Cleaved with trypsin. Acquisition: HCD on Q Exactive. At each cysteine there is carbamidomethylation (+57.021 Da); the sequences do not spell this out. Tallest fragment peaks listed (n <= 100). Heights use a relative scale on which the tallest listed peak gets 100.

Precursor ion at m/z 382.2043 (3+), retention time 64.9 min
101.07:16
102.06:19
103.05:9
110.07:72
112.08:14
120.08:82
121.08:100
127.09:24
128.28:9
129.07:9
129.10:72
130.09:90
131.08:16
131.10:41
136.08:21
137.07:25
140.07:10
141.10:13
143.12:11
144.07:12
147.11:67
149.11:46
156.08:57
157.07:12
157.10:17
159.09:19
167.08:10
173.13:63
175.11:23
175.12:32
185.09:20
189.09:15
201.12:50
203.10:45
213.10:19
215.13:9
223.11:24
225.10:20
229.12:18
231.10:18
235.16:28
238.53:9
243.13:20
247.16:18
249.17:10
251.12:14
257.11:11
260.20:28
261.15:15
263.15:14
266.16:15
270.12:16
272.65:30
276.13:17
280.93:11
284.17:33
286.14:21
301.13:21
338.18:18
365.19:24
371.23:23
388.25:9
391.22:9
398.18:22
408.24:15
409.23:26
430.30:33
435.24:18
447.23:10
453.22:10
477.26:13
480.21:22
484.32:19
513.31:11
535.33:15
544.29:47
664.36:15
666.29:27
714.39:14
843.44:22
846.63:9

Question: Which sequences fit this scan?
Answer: TTVEGLPYHK
Confidence: 99%

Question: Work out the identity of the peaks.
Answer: 147.11 = y1, 284.17 = y2, 447.23 = y3, 544.29 = y4, 272.65 = y4++, 714.39 = y6, 843.44 = y7, 203.10 = b2, 129.10 = y1-H2O, 130.09 = y1-NH3, 266.16 = y2-H2O, 185.09 = b2-H2O, 175.11 = a2, 286.14 = int VEG, 398.18 = int PYH, 102.06 = imm. E, 110.07 = imm. H, 136.08 = imm. Y

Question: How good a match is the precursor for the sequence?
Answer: Since the calculated m/z is 382.2048, the error works out to -1.2 ppm.

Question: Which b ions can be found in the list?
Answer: b2.